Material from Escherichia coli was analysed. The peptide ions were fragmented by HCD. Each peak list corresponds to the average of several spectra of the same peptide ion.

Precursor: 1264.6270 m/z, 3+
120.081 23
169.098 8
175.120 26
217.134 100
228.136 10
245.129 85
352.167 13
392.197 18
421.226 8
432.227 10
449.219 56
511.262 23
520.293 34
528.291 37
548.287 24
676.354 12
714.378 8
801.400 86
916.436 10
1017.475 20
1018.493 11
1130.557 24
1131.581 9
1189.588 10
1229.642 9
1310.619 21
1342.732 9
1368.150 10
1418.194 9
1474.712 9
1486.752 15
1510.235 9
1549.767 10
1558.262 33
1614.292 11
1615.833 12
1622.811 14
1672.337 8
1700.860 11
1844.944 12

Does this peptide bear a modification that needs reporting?
No.

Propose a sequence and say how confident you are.
1. PFFGVQPALVDNEGHPLEGATEGSLVITDSWPGQAR (very strong, 99%)

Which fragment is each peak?
a2+ 217.134, y7+ 801.400, b2+ 245.129, b4+ 449.219, y5+ 528.291, a5+ 520.293, y1+ 175.120, b5+ 548.287, y10+ 1130.557, y5-NH3+ 511.262, F immonium 120.081, y9+ 1017.475, b3+ 392.197, y14+ 1486.752, y31++ 1622.811, internal-FFG 352.167, b6+ 676.354, y15+ 1615.833, y18+ 1844.944, y33++ 1700.860, y9+ isotope 1018.493, y31-NH3++ 1614.292, y23++ 1189.588, y30-H2O++ 1549.767, internal-VQ 228.136, y8+ 916.436, internal-FGVQ 432.227, y28++ 1474.712, y12+ 1342.732, y11+ 1229.642, y29++ 1510.235, y27++ 1418.194, y6+ 714.378, y32++ 1672.337, internal-PA 169.098, a4+ 421.226

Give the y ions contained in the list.
y1, y5, y6, y7, y8, y9, y10, y11, y12, y14, y15, y18, y23, y27, y28, y29, y31, y32 and y33.